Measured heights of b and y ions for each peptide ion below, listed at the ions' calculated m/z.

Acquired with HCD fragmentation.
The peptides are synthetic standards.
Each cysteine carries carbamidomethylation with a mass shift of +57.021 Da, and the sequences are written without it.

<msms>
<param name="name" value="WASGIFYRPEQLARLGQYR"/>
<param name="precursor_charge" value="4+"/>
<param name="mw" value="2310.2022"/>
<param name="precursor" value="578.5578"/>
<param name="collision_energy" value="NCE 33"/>
<mz>175.119 258.124 523.262 550.634 552.817 599.657 636.346 637.351 656.359 665.865 685.369 709.048 713.037</mz>
<h>3.0 4.0 1.0 3.0 4.0 11.0 2.0 5.0 20.0 6.0 99.0 100.0 1.0</h>
<label>"y(1)" "b(2)" "y(4)" "y(13)+++" "y(9)++" "y(14)+++" "y(5)" "y(15)+++" "y(16)+++" "y(11)++" "y(17)+++" "y(18)+++" "b(18)+++"</label>
</msms>

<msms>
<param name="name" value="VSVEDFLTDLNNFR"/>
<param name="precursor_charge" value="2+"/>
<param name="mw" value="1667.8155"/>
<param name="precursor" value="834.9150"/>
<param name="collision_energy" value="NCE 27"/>
<mz>175.119 187.108 286.176 322.187 415.219 436.230 530.246 550.273 663.357 677.314 692.331 741.865 778.384 790.398 879.432 891.446 992.516 1006.473 1139.584 1254.611 1383.654 1482.722 1569.754</mz>
<h>6.0 14.0 6.0 8.0 9.0 8.0 13.0 24.0 24.0 8.0 3.0 4.0 40.0 6.0 100.0 2.0 59.0 3.0 31.0 37.0 27.0 5.0 2.0</h>
<label>"y(1)" "b(2)" "b(3)" "y(2)" "b(4)" "y(3)" "b(5)" "y(4)" "y(5)" "b(6)" "y(11)++" "y(12)++" "y(6)" "b(7)" "y(7)" "b(8)" "y(8)" "b(9)" "y(9)" "y(10)" "y(11)" "y(12)" "y(13)"</label>
</msms>

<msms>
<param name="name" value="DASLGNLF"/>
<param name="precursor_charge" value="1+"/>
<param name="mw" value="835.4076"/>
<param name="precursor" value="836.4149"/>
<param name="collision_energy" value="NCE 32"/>
<mz>187.071 274.103 279.170 387.187 444.209 450.235 558.252 671.336</mz>
<h>36.5 100.0 36.5 41.9 28.0 14.0 37.6 67.7</h>
<label>"b(2)" "b(3)" "y(2)" "b(4)" "b(5)" "y(4)" "b(6)" "b(7)"</label>
</msms>

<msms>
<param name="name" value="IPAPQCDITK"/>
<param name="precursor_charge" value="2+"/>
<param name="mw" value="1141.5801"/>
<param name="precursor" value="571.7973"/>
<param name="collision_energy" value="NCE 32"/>
<mz>147.113 211.144 248.160 282.181 361.245 431.210 466.729 476.271 515.255 636.302 764.361 782.350 861.413 895.434 932.451 1029.503</mz>
<h>7.0 21.0 8.0 11.0 5.0 100.0 12.0 2.0 73.0 7.0 6.0 7.0 75.0 3.0 29.0 15.0</h>
<label>"y(1)" "b(2)" "y(2)" "b(3)" "y(3)" "y(7)++" "y(8)++" "y(4)" "y(9)++" "y(5)" "y(6)" "b(7)" "y(7)" "b(8)" "y(8)" "y(9)"</label>
</msms>

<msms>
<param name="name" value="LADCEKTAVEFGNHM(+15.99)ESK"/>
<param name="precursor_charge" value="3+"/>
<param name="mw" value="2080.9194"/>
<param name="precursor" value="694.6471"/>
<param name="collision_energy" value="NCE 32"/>
<mz>147.113 185.128 234.145 300.155 363.187 381.166 409.677 483.211 494.742 510.223 589.229 647.282 661.308 717.324 747.356 761.325 786.859 811.878 818.346 889.408 891.893 924.898 949.406 965.415 968.414 984.925 988.477 1094.457 1117.519 1193.526 1264.588</mz>
<h>35.3 91.2 70.6 41.2 11.8 11.8 26.5 70.6 14.7 29.4 23.5 29.4 11.8 17.7 32.3 20.6 11.8 14.7 100.0 61.8 23.5 17.7 52.9 67.6 11.8 44.1 38.2 52.9 38.2 20.6 17.7</h>
<label>"y(1)" "b(2)" "y(2)" "b(3)" "y(3)" "y(6)++" "y(7)++" "y(8)++" "b(9)++" "y(4)" "b(5)" "y(5)" "b(12)++" "b(6)" "y(13)++" "y(6)" "b(14)++" "y(14)++" "y(7)" "b(8)" "y(15)++" "b(16)++" "y(16)++" "y(8)" "b(17)++" "y(17)++" "b(9)" "y(9)" "b(10)" "y(10)" "b(11)"</label>
</msms>

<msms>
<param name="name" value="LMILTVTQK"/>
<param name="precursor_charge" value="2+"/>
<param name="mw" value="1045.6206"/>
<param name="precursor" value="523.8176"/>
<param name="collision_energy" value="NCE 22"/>
<mz>147.113 245.132 275.171 358.216 376.219 401.755 467.276 471.300 475.287 572.348 576.335 671.416 689.419 802.503 933.544</mz>
<h>2.0 72.0 1.0 26.0 7.0 15.0 5.0 7.0 8.0 2.0 34.0 2.0 53.0 100.0 13.0</h>
<label>"y(1)" "b(2)" "y(2)" "b(3)" "y(3)" "y(7)++" "y(8)++" "b(4)" "y(4)" "b(5)" "y(5)" "b(6)" "y(6)" "y(7)" "y(8)"</label>
</msms>

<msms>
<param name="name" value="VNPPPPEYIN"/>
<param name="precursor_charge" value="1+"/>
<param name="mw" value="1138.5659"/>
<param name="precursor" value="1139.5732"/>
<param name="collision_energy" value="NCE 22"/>
<mz>408.224 731.372 732.356 829.409 894.436 926.462 1007.520 1040.505</mz>
<h>1.0 1.0 3.0 8.0 2.0 100.0 4.0 1.0</h>
<label>"b(4)" "b(7)" "y(6)" "y(7)" "b(8)" "y(8)" "b(9)" "y(9)"</label>
</msms>

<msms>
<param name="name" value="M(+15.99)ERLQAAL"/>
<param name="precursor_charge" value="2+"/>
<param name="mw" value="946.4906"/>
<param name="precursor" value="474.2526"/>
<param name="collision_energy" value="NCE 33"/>
<mz>132.102 203.139 273.639 274.176 277.085 337.668 373.187 408.705 433.186 546.270 671.420 674.329 745.366 800.462 816.403</mz>
<h>71.0 41.0 2.0 2.0 2.0 97.0 43.0 1.0 9.0 23.0 4.0 74.0 100.0 1.0 45.0</h>
<label>"y(1)" "y(2)" "b(4)++" "y(3)" "b(2)" "b(5)++" "b(6)++" "b(7)++" "b(3)" "b(4)" "y(6)" "b(5)" "b(6)" "y(7)" "b(7)"</label>
</msms>

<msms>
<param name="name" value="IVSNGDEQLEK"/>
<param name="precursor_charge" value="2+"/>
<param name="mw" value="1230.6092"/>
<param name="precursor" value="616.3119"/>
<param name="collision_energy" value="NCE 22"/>
<mz>147.113 213.160 276.155 300.192 389.239 414.235 510.236 517.298 559.770 646.341 761.368 818.389 932.432 1019.464 1085.511 1118.532</mz>
<h>5.0 70.0 4.0 8.0 3.0 2.0 19.0 2.0 10.0 3.0 3.0 9.0 9.0 100.0 1.0 5.0</h>
<label>"y(1)" "b(2)" "y(2)" "b(3)" "y(3)" "b(4)" "y(9)++" "y(4)" "y(10)++" "y(5)" "y(6)" "y(7)" "y(8)" "y(9)" "b(10)" "y(10)"</label>
</msms>

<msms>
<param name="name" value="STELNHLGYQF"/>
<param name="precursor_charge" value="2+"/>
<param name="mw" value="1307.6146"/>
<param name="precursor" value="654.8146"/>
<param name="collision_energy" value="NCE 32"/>
<mz>166.086 189.087 294.145 318.130 508.246 572.275 682.315 764.373 795.400 852.421 878.416 991.500 1015.484 1120.542 1143.543</mz>
<h>100.0 34.0 12.0 11.0 7.0 22.0 28.0 11.0 22.0 38.0 14.0 13.0 37.0 9.0 14.0</h>
<label>"y(1)" "b(2)" "y(2)" "b(3)" "b(9)++" "b(10)++" "b(6)" "y(6)" "b(7)" "b(8)" "y(7)" "y(8)" "b(9)" "y(9)" "b(10)"</label>
</msms>